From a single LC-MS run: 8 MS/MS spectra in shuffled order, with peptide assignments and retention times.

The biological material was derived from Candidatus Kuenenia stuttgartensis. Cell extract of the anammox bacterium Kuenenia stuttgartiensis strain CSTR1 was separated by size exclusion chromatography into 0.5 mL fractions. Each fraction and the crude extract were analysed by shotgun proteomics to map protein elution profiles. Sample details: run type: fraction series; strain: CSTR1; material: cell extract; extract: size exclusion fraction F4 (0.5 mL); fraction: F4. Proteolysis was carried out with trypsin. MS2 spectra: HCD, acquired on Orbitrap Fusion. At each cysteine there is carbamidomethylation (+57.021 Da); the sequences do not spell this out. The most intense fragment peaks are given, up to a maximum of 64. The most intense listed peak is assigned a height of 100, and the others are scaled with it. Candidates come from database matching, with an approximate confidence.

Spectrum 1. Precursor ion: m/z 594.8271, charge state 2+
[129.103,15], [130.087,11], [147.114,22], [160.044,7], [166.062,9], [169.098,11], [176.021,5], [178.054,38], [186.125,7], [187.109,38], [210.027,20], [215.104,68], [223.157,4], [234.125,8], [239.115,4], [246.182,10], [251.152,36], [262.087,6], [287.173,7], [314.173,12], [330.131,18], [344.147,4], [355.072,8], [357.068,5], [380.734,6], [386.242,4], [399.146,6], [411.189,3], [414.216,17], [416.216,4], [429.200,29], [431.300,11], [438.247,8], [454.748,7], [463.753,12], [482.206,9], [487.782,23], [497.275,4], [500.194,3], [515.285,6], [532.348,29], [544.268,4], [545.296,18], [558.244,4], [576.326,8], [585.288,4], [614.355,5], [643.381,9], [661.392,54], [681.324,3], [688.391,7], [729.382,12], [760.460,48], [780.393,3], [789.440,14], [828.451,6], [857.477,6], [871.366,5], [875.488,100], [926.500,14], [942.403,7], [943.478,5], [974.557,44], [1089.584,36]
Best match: VDVDVETGKVK
ID confidence: 99%
Close rivals: -
Matched peaks:
[129.103,15] y1-H2O, [130.087,11] y1-NH3, [147.114,22] y1, [160.044,7] unassigned, [166.062,9] unassigned, [169.098,11] unassigned, [176.021,5] unassigned, [178.054,38] unassigned, [186.125,7] internal GK, [187.109,38] a2, [210.027,20] unassigned, [215.104,68] b2, [223.157,4] unassigned, [234.125,8] unassigned, [239.115,4] unassigned, [246.182,10] y2, [251.152,36] unassigned, [262.087,6] unassigned, [287.173,7] internal TGK, [314.173,12] b3, [330.131,18] internal DVD, [344.147,4] internal DVE, [355.072,8] unassigned, [357.068,5] unassigned, [380.734,6] y7(2+), [386.242,4] internal TGKV, [399.146,6] unassigned, [411.189,3] b4-H2O, [414.216,17] unassigned, [416.216,4] internal ETGK, [429.200,29] b4, [431.300,11] y4, [438.247,8] y8(2+), [454.748,7] unassigned, [463.753,12] unassigned, [482.206,9] unassigned, [487.782,23] y9(2+), [497.275,4] unassigned, [500.194,3] unassigned, [515.285,6] unassigned, [532.348,29] y5, [544.268,4] unassigned, [545.296,18] y10(2+), [558.244,4] unassigned, [576.326,8] unassigned, [585.288,4] unassigned, [614.355,5] unassigned, [643.381,9] y6-H2O, [661.392,54] y6, [681.324,3] unassigned, [688.391,7] unassigned, [729.382,12] unassigned, [760.460,48] y7, [780.393,3] unassigned, [789.440,14] unassigned, [828.451,6] unassigned, [857.477,6] y8-H2O, [871.366,5] unassigned, [875.488,100] y8, [926.500,14] unassigned, [942.403,7] unassigned, [943.478,5] b9, [974.557,44] y9, [1089.584,36] y10
Probably co-isolated: TCHTLEEAVK (2+, m/z 594.29): b2 262.087, b3 399.146, b4 500.194, y6 688.391, y7 789.440, b7 871.366, y8 926.500, b8 942.403
RT: 16.2 min

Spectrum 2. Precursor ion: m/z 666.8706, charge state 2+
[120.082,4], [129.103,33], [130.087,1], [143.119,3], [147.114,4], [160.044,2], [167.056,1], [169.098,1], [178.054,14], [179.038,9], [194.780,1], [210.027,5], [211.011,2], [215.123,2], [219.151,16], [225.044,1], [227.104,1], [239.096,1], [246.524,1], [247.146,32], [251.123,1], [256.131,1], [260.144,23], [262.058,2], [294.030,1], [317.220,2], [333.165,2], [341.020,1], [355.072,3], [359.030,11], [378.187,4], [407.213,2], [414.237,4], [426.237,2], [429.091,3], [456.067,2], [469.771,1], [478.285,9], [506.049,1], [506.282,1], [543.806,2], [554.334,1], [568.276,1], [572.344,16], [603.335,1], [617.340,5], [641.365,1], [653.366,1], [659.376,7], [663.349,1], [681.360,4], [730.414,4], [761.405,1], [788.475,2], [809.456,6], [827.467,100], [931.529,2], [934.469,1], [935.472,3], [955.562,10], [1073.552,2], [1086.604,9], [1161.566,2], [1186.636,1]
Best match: VFMKPASPGTGIK
ID confidence: 99%
Close rivals: -
Matched peaks:
[120.082,4] imm F, [129.103,33] y1-H2O, [130.087,1] y1-NH3, [143.119,3] unassigned, [147.114,4] y1, [160.044,2] unassigned, [167.056,1] unassigned, [169.098,1] internal PA, [178.054,14] unassigned, [179.038,9] unassigned, [194.780,1] unassigned, [210.027,5] unassigned, [211.011,2] unassigned, [215.123,2] unassigned, [219.151,16] a2, [225.044,1] unassigned, [227.104,1] unassigned, [239.096,1] unassigned, [246.524,1] unassigned, [247.146,32] b2, [251.123,1] unassigned, [256.131,1] internal PAS, [260.144,23] internal MK, [262.058,2] unassigned, [294.030,1] unassigned, [317.220,2] y3, [333.165,2] unassigned, [341.020,1] unassigned, [355.072,3] unassigned, [359.030,11] unassigned, [378.187,4] b3, [407.213,2] internal FMK, [414.237,4] y9(2+), [426.237,2] internal PGTGI, [429.091,3] unassigned, [456.067,2] unassigned, [469.771,1] y10-NH3(2+), [478.285,9] y10(2+), [506.049,1] unassigned, [506.282,1] b4, [543.806,2] y11(2+), [554.334,1] y6-H2O, [568.276,1] unassigned, [572.344,16] y6, [603.335,1] b5, [617.340,5] y12(2+), [641.365,1] y7-H2O, [653.366,1] unassigned, [659.376,7] y7, [663.349,1] unassigned, [681.360,4] unassigned, [730.414,4] y8, [761.405,1] b7, [788.475,2] unassigned, [809.456,6] y9-H2O, [827.467,100] y9, [931.529,2] unassigned, [934.469,1] unassigned, [935.472,3] unassigned, [955.562,10] y10, [1073.552,2] b11, [1086.604,9] y11, [1161.566,2] unassigned, [1186.636,1] b12
RT: 19.6 min

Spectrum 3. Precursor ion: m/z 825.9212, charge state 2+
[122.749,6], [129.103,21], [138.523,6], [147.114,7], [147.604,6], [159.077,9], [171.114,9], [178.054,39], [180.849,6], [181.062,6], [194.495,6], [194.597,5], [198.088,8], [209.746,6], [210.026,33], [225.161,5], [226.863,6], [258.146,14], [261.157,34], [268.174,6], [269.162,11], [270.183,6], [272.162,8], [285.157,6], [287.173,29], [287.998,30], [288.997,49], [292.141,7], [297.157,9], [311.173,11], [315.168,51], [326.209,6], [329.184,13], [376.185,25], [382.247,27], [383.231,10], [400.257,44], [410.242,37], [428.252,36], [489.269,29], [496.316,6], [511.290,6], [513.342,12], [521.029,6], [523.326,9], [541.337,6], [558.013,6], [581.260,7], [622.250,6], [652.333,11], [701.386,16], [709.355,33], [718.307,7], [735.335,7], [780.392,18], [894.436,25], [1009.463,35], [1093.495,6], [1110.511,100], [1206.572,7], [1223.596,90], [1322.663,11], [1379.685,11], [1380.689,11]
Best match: IGTGVITDNAGYLDNK
ID confidence: 99%
Close rivals: -
Matched peaks:
[122.749,6] unassigned, [129.103,21] y1-H2O, [138.523,6] unassigned, [147.114,7] y1, [147.604,6] unassigned, [159.077,9] internal GT, [171.114,9] b2, [178.054,39] unassigned, [180.849,6] unassigned, [181.062,6] unassigned, [194.495,6] unassigned, [194.597,5] unassigned, [198.088,8] unassigned, [209.746,6] unassigned, [210.026,33] unassigned, [225.161,5] unassigned, [226.863,6] unassigned, [258.146,14] internal TGV, [261.157,34] y2, [268.174,6] unassigned, [269.162,11] unassigned, [270.183,6] internal GVI, [272.162,8] b3, [285.157,6] unassigned, [287.173,29] unassigned, [287.998,30] unassigned, [288.997,49] unassigned, [292.141,7] unassigned, [297.157,9] unassigned, [311.173,11] b4-H2O, [315.168,51] internal GTGV, [326.209,6] unassigned, [329.184,13] b4, [376.185,25] y3, [382.247,27] unassigned, [383.231,10] unassigned, [400.257,44] a5, [410.242,37] b5-H2O, [428.252,36] b5, [489.269,29] y4, [496.316,6] unassigned, [511.290,6] unassigned, [513.342,12] a6, [521.029,6] unassigned, [523.326,9] b6-H2O, [541.337,6] b6, [558.013,6] unassigned, [581.260,7] unassigned, [622.250,6] unassigned, [652.333,11] y5, [701.386,16] unassigned, [709.355,33] y6, [718.307,7] unassigned, [735.335,7] unassigned, [780.392,18] y7, [894.436,25] y8, [1009.463,35] y9, [1093.495,6] y10-NH3, [1110.511,100] y10, [1206.572,7] y11-NH3, [1223.596,90] y11, [1322.663,11] y12, [1379.685,11] y13, [1380.689,11] y13+i
RT: 23.6 min

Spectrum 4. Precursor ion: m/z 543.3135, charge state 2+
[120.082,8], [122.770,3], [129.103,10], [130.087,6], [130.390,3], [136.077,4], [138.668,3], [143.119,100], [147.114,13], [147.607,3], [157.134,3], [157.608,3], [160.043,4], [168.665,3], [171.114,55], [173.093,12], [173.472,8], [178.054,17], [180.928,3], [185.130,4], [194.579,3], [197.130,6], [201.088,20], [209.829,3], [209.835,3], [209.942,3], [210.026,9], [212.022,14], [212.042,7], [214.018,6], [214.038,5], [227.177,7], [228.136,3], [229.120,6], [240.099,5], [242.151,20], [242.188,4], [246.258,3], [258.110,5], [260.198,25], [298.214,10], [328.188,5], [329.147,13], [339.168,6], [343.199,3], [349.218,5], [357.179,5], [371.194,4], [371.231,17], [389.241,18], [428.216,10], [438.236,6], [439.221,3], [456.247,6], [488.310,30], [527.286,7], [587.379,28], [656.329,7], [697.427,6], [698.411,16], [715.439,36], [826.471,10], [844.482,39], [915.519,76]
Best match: GLAEQVVELK
ID confidence: 99%
Close rivals: -
Matched peaks:
[120.082,8] unassigned, [122.770,3] unassigned, [129.103,10] y1-H2O, [130.087,6] y1-NH3, [130.390,3] unassigned, [136.077,4] unassigned, [138.668,3] unassigned, [143.119,100] a2, [147.114,13] y1, [147.607,3] unassigned, [157.134,3] internal LA-CO, [157.608,3] unassigned, [160.043,4] unassigned, [168.665,3] unassigned, [171.114,55] b2, [173.093,12] internal AE-CO, [173.472,8] unassigned, [178.054,17] unassigned, [180.928,3] unassigned, [185.130,4] internal LA, [194.579,3] unassigned, [197.130,6] unassigned, [201.088,20] internal AE, [209.829,3] unassigned, [209.835,3] unassigned, [209.942,3] unassigned, [210.026,9] unassigned, [212.022,14] unassigned, [212.042,7] unassigned, [214.018,6] unassigned, [214.038,5] unassigned, [227.177,7] unassigned, [228.136,3] internal QV, [229.120,6] internal VE, [240.099,5] internal EQ-H2O, [242.151,20] b3, [242.188,4] y2-H2O, [246.258,3] unassigned, [258.110,5] internal EQ, [260.198,25] y2, [298.214,10] unassigned, [328.188,5] internal VVE, [329.147,13] internal AEQ, [339.168,6] internal EQV-H2O, [343.199,3] a4, [349.218,5] y6-H2O(2+), [357.179,5] internal EQV, [371.194,4] b4, [371.231,17] y3-H2O, [389.241,18] y3, [428.216,10] internal AEQV, [438.236,6] unassigned, [439.221,3] unassigned, [456.247,6] internal EQVV, [488.310,30] y4, [527.286,7] unassigned, [587.379,28] y5, [656.329,7] unassigned, [697.427,6] y6-H2O, [698.411,16] y6-NH3, [715.439,36] y6, [826.471,10] y7-H2O, [844.482,39] y7, [915.519,76] y8
RT: 23.8 min

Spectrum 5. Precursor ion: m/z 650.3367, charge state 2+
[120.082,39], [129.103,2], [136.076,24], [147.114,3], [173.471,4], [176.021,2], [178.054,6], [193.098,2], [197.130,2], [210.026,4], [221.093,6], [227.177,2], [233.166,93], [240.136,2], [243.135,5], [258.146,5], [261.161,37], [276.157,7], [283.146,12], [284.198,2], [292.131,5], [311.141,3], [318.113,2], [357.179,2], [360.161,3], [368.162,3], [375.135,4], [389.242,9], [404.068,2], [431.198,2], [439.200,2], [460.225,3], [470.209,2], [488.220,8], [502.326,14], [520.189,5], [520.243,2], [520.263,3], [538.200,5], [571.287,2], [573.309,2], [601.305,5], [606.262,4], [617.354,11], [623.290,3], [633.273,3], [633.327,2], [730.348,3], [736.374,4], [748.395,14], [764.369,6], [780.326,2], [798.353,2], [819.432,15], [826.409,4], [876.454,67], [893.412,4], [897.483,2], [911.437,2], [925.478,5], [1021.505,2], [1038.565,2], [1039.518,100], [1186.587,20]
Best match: IFYGAMDLIEK
ID confidence: 99%
Close rivals: -
Matched peaks:
[120.082,39] imm F, [129.103,2] y1-H2O, [136.076,24] imm Y, [147.114,3] y1, [173.471,4] unassigned, [176.021,2] unassigned, [178.054,6] unassigned, [193.098,2] internal YG-CO, [197.130,2] unassigned, [210.026,4] unassigned, [221.093,6] internal YG, [227.177,2] internal LI, [233.166,93] a2, [240.136,2] unassigned, [243.135,5] internal IE, [258.146,5] y2-H2O, [261.161,37] b2, [276.157,7] y2, [283.146,12] internal FY-CO, [284.198,2] unassigned, [292.131,5] internal YGA, [311.141,3] internal FY, [318.113,2] internal AMD, [357.179,2] unassigned, [360.161,3] internal MDL, [368.162,3] internal FYG, [375.135,4] internal GAMD, [389.242,9] y3, [404.068,2] unassigned, [431.198,2] internal AMDL, [439.200,2] internal FYGA, [460.225,3] unassigned, [470.209,2] unassigned, [488.220,8] unassigned, [502.326,14] y4, [520.189,5] unassigned, [520.243,2] unassigned, [520.263,3] y9(2+), [538.200,5] unassigned, [571.287,2] unassigned, [573.309,2] unassigned, [601.305,5] unassigned, [606.262,4] unassigned, [617.354,11] y5, [623.290,3] unassigned, [633.273,3] unassigned, [633.327,2] unassigned, [730.348,3] unassigned, [736.374,4] unassigned, [748.395,14] y6, [764.369,6] unassigned, [780.326,2] unassigned, [798.353,2] b7, [819.432,15] y7, [826.409,4] unassigned, [876.454,67] y8, [893.412,4] unassigned, [897.483,2] unassigned, [911.437,2] b8, [925.478,5] unassigned, [1021.505,2] y9-H2O, [1038.565,2] unassigned, [1039.518,100] y9, [1186.587,20] y10
RT: 29.3 min

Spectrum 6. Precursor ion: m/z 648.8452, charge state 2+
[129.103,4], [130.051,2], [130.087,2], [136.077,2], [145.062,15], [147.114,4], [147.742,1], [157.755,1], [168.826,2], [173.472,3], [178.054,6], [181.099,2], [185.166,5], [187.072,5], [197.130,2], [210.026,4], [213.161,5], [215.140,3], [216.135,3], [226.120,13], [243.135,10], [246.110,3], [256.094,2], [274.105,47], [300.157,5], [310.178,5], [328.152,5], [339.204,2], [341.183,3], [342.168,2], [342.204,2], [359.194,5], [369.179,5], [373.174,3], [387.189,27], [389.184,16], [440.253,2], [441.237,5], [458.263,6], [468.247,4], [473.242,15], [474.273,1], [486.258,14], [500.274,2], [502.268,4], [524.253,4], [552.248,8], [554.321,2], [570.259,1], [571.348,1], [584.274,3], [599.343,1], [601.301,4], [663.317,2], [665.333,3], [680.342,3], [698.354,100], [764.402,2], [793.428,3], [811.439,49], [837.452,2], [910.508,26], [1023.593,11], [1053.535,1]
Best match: SGELVIPQYYK
ID confidence: 99%
Close rivals: -
Matched peaks:
[129.103,4] y1-H2O, [130.051,2] unassigned, [130.087,2] y1-NH3, [136.077,2] imm Y, [145.062,15] b2, [147.114,4] y1, [147.742,1] unassigned, [157.755,1] unassigned, [168.826,2] unassigned, [173.472,3] unassigned, [178.054,6] unassigned, [181.099,2] unassigned, [185.166,5] internal LV-CO, [187.072,5] internal GE, [197.130,2] unassigned, [210.026,4] unassigned, [213.161,5] internal LV, [215.140,3] internal EL-CO, [216.135,3] unassigned, [226.120,13] internal PQ, [243.135,10] internal EL, [246.110,3] a3, [256.094,2] b3-H2O, [274.105,47] b3, [300.157,5] internal GEL, [310.178,5] y2, [328.152,5] unassigned, [339.204,2] internal IPQ, [341.183,3] unassigned, [342.168,2] unassigned, [342.204,2] internal ELV, [359.194,5] a4, [369.179,5] b4-H2O, [373.174,3] unassigned, [387.189,27] b4, [389.184,16] internal PQY, [440.253,2] unassigned, [441.237,5] unassigned, [458.263,6] a5, [468.247,4] b5-H2O, [473.242,15] y3, [474.273,1] unassigned, [486.258,14] b5, [500.274,2] unassigned, [502.268,4] internal IPQY, [524.253,4] unassigned, [552.248,8] internal PQYY, [554.321,2] unassigned, [570.259,1] unassigned, [571.348,1] a6, [584.274,3] y4-NH3, [599.343,1] b6, [601.301,4] y4, [663.317,2] unassigned, [665.333,3] unassigned, [680.342,3] unassigned, [698.354,100] y5, [764.402,2] unassigned, [793.428,3] unassigned, [811.439,49] y6, [837.452,2] unassigned, [910.508,26] y7, [1023.593,11] y8, [1053.535,1] unassigned
RT: 24.5 min

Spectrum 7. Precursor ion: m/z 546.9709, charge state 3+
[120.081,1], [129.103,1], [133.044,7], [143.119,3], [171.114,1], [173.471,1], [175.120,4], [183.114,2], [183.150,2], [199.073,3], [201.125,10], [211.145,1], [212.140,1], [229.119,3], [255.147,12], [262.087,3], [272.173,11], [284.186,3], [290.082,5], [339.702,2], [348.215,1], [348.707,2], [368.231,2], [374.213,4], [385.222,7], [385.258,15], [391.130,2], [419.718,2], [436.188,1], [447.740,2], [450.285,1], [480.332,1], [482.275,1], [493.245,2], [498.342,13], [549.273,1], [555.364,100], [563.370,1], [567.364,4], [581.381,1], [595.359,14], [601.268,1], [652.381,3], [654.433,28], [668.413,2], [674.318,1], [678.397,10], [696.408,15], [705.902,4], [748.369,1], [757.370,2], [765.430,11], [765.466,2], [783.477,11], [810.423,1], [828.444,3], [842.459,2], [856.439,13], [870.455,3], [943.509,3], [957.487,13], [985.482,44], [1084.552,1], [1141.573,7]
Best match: DIRPITCEVGILPR
ID confidence: 99%
Close rivals: -
Matched peaks:
[120.081,1] unassigned, [129.103,1] unassigned, [133.044,7] imm C(cam), [143.119,3] internal GI-CO, [171.114,1] internal GI, [173.471,1] unassigned, [175.120,4] y1, [183.114,2] unassigned, [183.150,2] internal PI-CO, [199.073,3] unassigned, [201.125,10] a2, [211.145,1] internal PI, [212.140,1] unassigned, [229.119,3] b2, [255.147,12] y2-NH3, [262.087,3] internal TC, [272.173,11] y2, [284.186,3] unassigned, [290.082,5] internal CE, [339.702,2] b6-H2O(2+), [348.215,1] unassigned, [348.707,2] b6(2+), [368.231,2] y3-NH3, [374.213,4] unassigned, [385.222,7] b3, [385.258,15] y3, [391.130,2] internal TCE, [419.718,2] b7-H2O(2+), [436.188,1] unassigned, [447.740,2] unassigned, [450.285,1] unassigned, [480.332,1] y4-H2O, [482.275,1] b4, [493.245,2] b8(2+), [498.342,13] y4, [549.273,1] unassigned, [555.364,100] y5, [563.370,1] unassigned, [567.364,4] a5, [581.381,1] unassigned, [595.359,14] b5, [601.268,1] internal PITCE, [652.381,3] unassigned, [654.433,28] y6, [668.413,2] a6, [674.318,1] unassigned, [678.397,10] b6-H2O, [696.408,15] b6, [705.902,4] y12(2+), [748.369,1] unassigned, [757.370,2] unassigned, [765.430,11] unassigned, [765.466,2] y7-H2O, [783.477,11] y7, [810.423,1] unassigned, [828.444,3] a7, [842.459,2] unassigned, [856.439,13] b7, [870.455,3] unassigned, [943.509,3] y8, [957.487,13] a8, [985.482,44] b8, [1084.552,1] b9, [1141.573,7] b10
RT: 26.2 min

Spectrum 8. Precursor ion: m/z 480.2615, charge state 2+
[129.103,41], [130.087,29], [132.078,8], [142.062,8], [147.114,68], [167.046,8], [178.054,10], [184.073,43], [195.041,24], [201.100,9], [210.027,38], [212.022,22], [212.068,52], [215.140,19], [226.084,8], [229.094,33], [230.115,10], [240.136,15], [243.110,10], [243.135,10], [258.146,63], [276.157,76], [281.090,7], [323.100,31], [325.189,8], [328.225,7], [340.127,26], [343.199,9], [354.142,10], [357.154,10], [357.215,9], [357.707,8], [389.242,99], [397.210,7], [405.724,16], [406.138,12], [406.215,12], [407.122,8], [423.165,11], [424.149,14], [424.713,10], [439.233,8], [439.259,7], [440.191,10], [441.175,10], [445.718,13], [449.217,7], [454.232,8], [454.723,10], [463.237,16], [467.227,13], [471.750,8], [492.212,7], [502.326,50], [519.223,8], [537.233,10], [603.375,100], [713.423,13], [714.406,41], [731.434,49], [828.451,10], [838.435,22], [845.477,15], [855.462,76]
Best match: NNQTIIEK
ID confidence: 99%
Close rivals: -
Matched peaks:
[129.103,41] y1-H2O, [130.087,29] y1-NH3, [132.078,8] unassigned, [142.062,8] unassigned, [147.114,68] y1, [167.046,8] unassigned, [178.054,10] unassigned, [184.073,43] unassigned, [195.041,24] unassigned, [201.100,9] a2, [210.027,38] unassigned, [212.022,22] unassigned, [212.068,52] b2-NH3, [215.140,19] internal TI, [226.084,8] unassigned, [229.094,33] b2, [230.115,10] internal QT, [240.136,15] unassigned, [243.110,10] internal NQ, [243.135,10] internal IE, [258.146,63] y2-H2O, [276.157,76] y2, [281.090,7] unassigned, [323.100,31] unassigned, [325.189,8] internal QTI-H2O, [328.225,7] internal TII, [340.127,26] b3-NH3, [343.199,9] internal QTI, [354.142,10] unassigned, [357.154,10] b3, [357.215,9] y6-H2O(2+), [357.707,8] y6-NH3(2+), [389.242,99] y3, [397.210,7] unassigned, [405.724,16] unassigned, [406.138,12] unassigned, [406.215,12] unassigned, [407.122,8] unassigned, [423.165,11] unassigned, [424.149,14] unassigned, [424.713,10] unassigned, [439.233,8] unassigned, [439.259,7] unassigned, [440.191,10] b4-H2O, [441.175,10] b4-NH3, [445.718,13] unassigned, [449.217,7] unassigned, [454.232,8] unassigned, [454.723,10] unassigned, [463.237,16] unassigned, [467.227,13] unassigned, [471.750,8] parent-NH3(2+), [492.212,7] unassigned, [502.326,50] y4, [519.223,8] unassigned, [537.233,10] unassigned, [603.375,100] y5, [713.423,13] y6-H2O, [714.406,41] y6-NH3, [731.434,49] y6, [828.451,10] y7-NH3, [838.435,22] unassigned, [845.477,15] y7, [855.462,76] unassigned
RT: 13.9 min